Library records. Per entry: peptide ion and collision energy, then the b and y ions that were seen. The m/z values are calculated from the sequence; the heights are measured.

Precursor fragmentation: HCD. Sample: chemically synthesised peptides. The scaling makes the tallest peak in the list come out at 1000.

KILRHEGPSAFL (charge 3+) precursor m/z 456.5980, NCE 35
- (132.102 m/z, 1000) y(1)
- (242.186 m/z, 33) b(2)
- (279.170 m/z, 228) y(2)
- (324.719 m/z, 20) b(5)(2+)
- (355.270 m/z, 15) b(3)
- (389.240 m/z, 43) b(6)(2+)
- (417.751 m/z, 249) b(7)(2+)
- (437.239 m/z, 13) y(4)
- (466.277 m/z, 169) b(8)(2+)
- (509.793 m/z, 466) b(9)(2+)
- (511.371 m/z, 42) b(4)
- (545.312 m/z, 866) b(10)(2+)
- (618.846 m/z, 157) b(11)(2+)
- (648.430 m/z, 57) b(5)
- (777.473 m/z, 57) b(6)
- (834.494 m/z, 93) b(7)
- (1089.616 m/z, 45) b(10)

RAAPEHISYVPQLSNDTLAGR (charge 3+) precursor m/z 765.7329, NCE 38
- (175.119 m/z, 109) y(1)
- (228.146 m/z, 12) b(2)
- (232.140 m/z, 42) y(2)
- (299.183 m/z, 63) b(3)
- (303.178 m/z, 49) y(3)
- (331.672 m/z, 1000) b(6)(2+)
- (388.214 m/z, 225) b(7)(2+)
- (396.235 m/z, 16) b(4)
- (416.262 m/z, 58) y(4)
- (431.730 m/z, 506) b(8)(2+)
- (513.262 m/z, 84) b(9)(2+)
- (517.309 m/z, 344) y(5)
- (525.278 m/z, 786) b(5)
- (562.796 m/z, 28) b(10)(2+)
- (586.307 m/z, 14) y(11)(2+)
- (632.336 m/z, 53) y(6)
- (662.337 m/z, 404) b(6)
- (746.379 m/z, 60) y(7)
- (775.410 m/z, 30) b(14)(2+)
- (775.421 m/z, 30) b(7)
- (833.411 m/z, 235) y(8)
- (862.453 m/z, 46) b(8)
- (940.469 m/z, 9) b(17)(2+)
- (946.495 m/z, 201) y(9)
- (1025.516 m/z, 89) b(9)
- (1074.554 m/z, 57) y(10)
- (1124.585 m/z, 49) b(10)
- (1171.607 m/z, 547) y(11)
- (1270.675 m/z, 24) y(12)
- (1433.738 m/z, 14) y(13)
- (1520.770 m/z, 34) y(14)

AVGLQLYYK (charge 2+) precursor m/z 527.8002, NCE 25
- (147.113 m/z, 62) y(1)
- (171.113 m/z, 708) b(2)
- (228.134 m/z, 155) b(3)
- (310.176 m/z, 91) y(2)
- (341.218 m/z, 45) b(4)
- (357.695 m/z, 21) y(5)(2+)
- (414.237 m/z, 17) y(6)(2+)
- (442.747 m/z, 35) y(7)(2+)
- (469.277 m/z, 13) b(5)
- (473.239 m/z, 81) y(3)
- (492.282 m/z, 118) y(8)(2+)
- (582.361 m/z, 11) b(6)
- (586.324 m/z, 78) y(4)
- (714.382 m/z, 165) y(5)
- (745.424 m/z, 9) b(7)
- (827.466 m/z, 48) y(6)
- (884.488 m/z, 1000) y(7)
- (908.488 m/z, 5) b(8)
- (983.556 m/z, 14) y(8)

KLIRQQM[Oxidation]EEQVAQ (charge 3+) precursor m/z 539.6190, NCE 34
- (147.076 m/z, 1000) y(1)
- (218.114 m/z, 384) y(2)
- (242.186 m/z, 14) b(2)
- (317.182 m/z, 8) y(3)
- (320.219 m/z, 2) b(5)(2+)
- (355.270 m/z, 14) b(3)
- (384.248 m/z, 7) b(6)(2+)
- (457.766 m/z, 25) b(7)(2+)
- (511.371 m/z, 17) b(4)
- (522.287 m/z, 99) b(8)(2+)
- (586.808 m/z, 248) b(9)(2+)
- (639.430 m/z, 12) b(5)
- (650.838 m/z, 526) b(10)(2+)
- (700.372 m/z, 112) b(11)(2+)
- (735.890 m/z, 29) b(12)(2+)
- (767.489 m/z, 15) b(6)
- (914.524 m/z, 11) b(7)
- (1043.567 m/z, 7) b(8)
- (1172.609 m/z, 15) b(9)

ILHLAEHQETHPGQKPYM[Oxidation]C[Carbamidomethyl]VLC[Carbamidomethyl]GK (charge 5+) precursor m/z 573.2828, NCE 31
- (147.113 m/z, 183) y(1)
- (204.134 m/z, 108) y(2)
- (272.157 m/z, 101) b(7)(3+)
- (364.165 m/z, 132) y(3)
- (442.195 m/z, 83) y(7)(2+)
- (477.249 m/z, 183) y(4)
- (518.581 m/z, 1000) y(13)(3+)
- (531.271 m/z, 65) b(14)(3+)
- (564.267 m/z, 174) y(14)(3+)
- (573.969 m/z, 250) b(15)(3+)
- (576.317 m/z, 87) y(5)
- (597.949 m/z, 57) y(15)(3+)
- (606.320 m/z, 51) b(16)(3+)
- (636.301 m/z, 60) y(10)(2+)
- (640.964 m/z, 65) y(16)(3+)
- (655.336 m/z, 172) b(11)(2+)
- (683.650 m/z, 86) y(17)(3+)
- (728.841 m/z, 154) y(12)(2+)
- (729.336 m/z, 228) y(18)(3+)
- (736.348 m/z, 121) y(6)
- (777.367 m/z, 348) y(13)(2+)
- (896.421 m/z, 55) y(15)(2+)
- (1143.500 m/z, 65) y(9)

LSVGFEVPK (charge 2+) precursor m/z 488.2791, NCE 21
- (147.113 m/z, 159) y(1)
- (201.123 m/z, 816) b(2)
- (244.166 m/z, 297) y(2)
- (300.192 m/z, 89) b(3)
- (388.221 m/z, 386) y(7)(2+)
- (431.737 m/z, 157) y(8)(2+)
- (472.277 m/z, 73) y(4)
- (619.345 m/z, 227) y(5)
- (676.366 m/z, 1000) y(6)
- (732.393 m/z, 83) b(7)
- (775.435 m/z, 963) y(7)
- (862.467 m/z, 570) y(8)

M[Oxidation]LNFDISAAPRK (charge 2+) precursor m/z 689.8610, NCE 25
- (147.113 m/z, 35) y(1)
- (261.127 m/z, 759) b(2)
- (303.214 m/z, 25) y(2)
- (375.170 m/z, 413) b(3)
- (400.267 m/z, 615) y(3)
- (471.304 m/z, 373) y(4)
- (502.780 m/z, 10) y(9)(2+)
- (522.238 m/z, 240) b(4)
- (542.341 m/z, 261) y(5)
- (559.801 m/z, 305) y(10)(2+)
- (616.343 m/z, 65) y(11)(2+)
- (616.808 m/z, 24) b(11)(2+)
- (629.373 m/z, 1000) y(6)
- (637.265 m/z, 460) b(5)
- (742.457 m/z, 681) y(7)
- (750.349 m/z, 158) b(6)
- (837.381 m/z, 37) b(7)
- (857.484 m/z, 606) y(8)
- (908.418 m/z, 33) b(8)
- (979.455 m/z, 76) b(9)
- (1004.552 m/z, 508) y(9)
- (1118.595 m/z, 713) y(10)
- (1231.679 m/z, 53) y(11)

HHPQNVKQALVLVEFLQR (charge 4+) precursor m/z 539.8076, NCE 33
- (175.119 m/z, 209) y(1)
- (208.634 m/z, 20) y(3)(2+)
- (275.125 m/z, 511) b(2)
- (282.169 m/z, 37) y(4)(2+)
- (303.178 m/z, 235) y(2)
- (357.178 m/z, 16) b(6)(2+)
- (385.212 m/z, 46) b(10)(3+)
- (396.224 m/z, 29) y(6)(2+)
- (416.262 m/z, 278) y(3)
- (418.235 m/z, 17) b(11)(3+)
- (452.766 m/z, 16) y(7)(2+)
- (455.930 m/z, 14) b(12)(3+)
- (485.254 m/z, 40) b(8)(2+)
- (500.236 m/z, 44) b(4)
- (520.773 m/z, 142) b(9)(2+)
- (563.330 m/z, 806) y(4)
- (577.315 m/z, 484) b(10)(2+)
- (614.279 m/z, 40) b(5)
- (626.849 m/z, 781) b(11)(2+)
- (661.371 m/z, 54) b(17)(3+)
- (683.391 m/z, 403) b(12)(2+)
- (692.373 m/z, 1000) y(5)
- (713.348 m/z, 265) b(6)
- (722.438 m/z, 13) y(12)(2+)
- (732.925 m/z, 46) b(13)(2+)
- (791.441 m/z, 432) y(6)
- (797.447 m/z, 53) b(14)(2+)
- (841.443 m/z, 39) b(7)
- (904.525 m/z, 140) y(7)
- (1003.594 m/z, 18) y(8)

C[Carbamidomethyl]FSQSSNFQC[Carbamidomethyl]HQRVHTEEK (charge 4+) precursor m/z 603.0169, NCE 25
- (147.113 m/z, 64) y(1)
- (276.155 m/z, 84) y(2)
- (308.106 m/z, 237) b(2)
- (395.138 m/z, 81) b(3)
- (513.770 m/z, 69) y(8)(2+)
- (533.588 m/z, 73) y(12)(3+)
- (571.602 m/z, 36) y(13)(3+)
- (582.299 m/z, 36) y(9)(2+)
- (600.613 m/z, 106) y(14)(3+)
- (629.624 m/z, 388) y(15)(3+)
- (662.315 m/z, 116) y(10)(2+)
- (672.310 m/z, 115) y(16)(3+)
- (701.320 m/z, 1000) y(17)(3+)
- (711.971 m/z, 59) b(17)(3+)
- (726.344 m/z, 161) y(11)(2+)
- (750.343 m/z, 124) y(18)(3+)
- (754.985 m/z, 64) b(18)(3+)
- (799.878 m/z, 148) y(12)(2+)
- (811.304 m/z, 57) b(7)
- (856.900 m/z, 89) y(13)(2+)
- (900.416 m/z, 104) y(14)(2+)
- (943.932 m/z, 350) y(15)(2+)

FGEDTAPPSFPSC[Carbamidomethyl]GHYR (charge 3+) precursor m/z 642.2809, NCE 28
- (175.119 m/z, 14) y(1)
- (205.097 m/z, 66) b(2)
- (334.140 m/z, 41) b(3)
- (338.182 m/z, 15) y(2)
- (346.650 m/z, 3) y(5)(2+)
- (390.166 m/z, 5) y(6)(2+)
- (438.693 m/z, 152) y(7)(2+)
- (449.167 m/z, 58) b(4)
- (512.227 m/z, 37) y(8)(2+)
- (532.263 m/z, 12) y(4)
- (550.214 m/z, 15) b(5)
- (604.269 m/z, 112) y(10)(2+)
- (621.251 m/z, 58) b(6)
- (652.796 m/z, 1000) y(11)(2+)
- (688.314 m/z, 41) y(12)(2+)
- (692.293 m/z, 23) y(5)
- (718.304 m/z, 8) b(7)
- (738.838 m/z, 5) y(13)(2+)
- (779.325 m/z, 53) y(6)
- (796.352 m/z, 13) y(14)(2+)
- (860.873 m/z, 4) y(15)(2+)
- (876.378 m/z, 254) y(7)
- (889.384 m/z, 15) y(16)(2+)
- (902.389 m/z, 20) b(9)
- (1023.447 m/z, 27) y(8)
- (1049.457 m/z, 10) b(10)
- (1110.479 m/z, 32) y(9)
- (1207.531 m/z, 69) y(10)
- (1304.584 m/z, 31) y(11)

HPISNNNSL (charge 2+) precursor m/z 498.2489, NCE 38
- (110.071 m/z, 874) immonium H
- (132.102 m/z, 383) y(1)
- (219.134 m/z, 369) y(2)
- (235.119 m/z, 1000) b(2)
- (332.164 m/z, 30) b(6)(2+)
- (348.203 m/z, 533) b(3)
- (435.235 m/z, 186) b(4)
- (549.278 m/z, 398) b(5)
- (663.321 m/z, 598) b(6)
- (777.364 m/z, 147) b(7)
- (864.396 m/z, 46) b(8)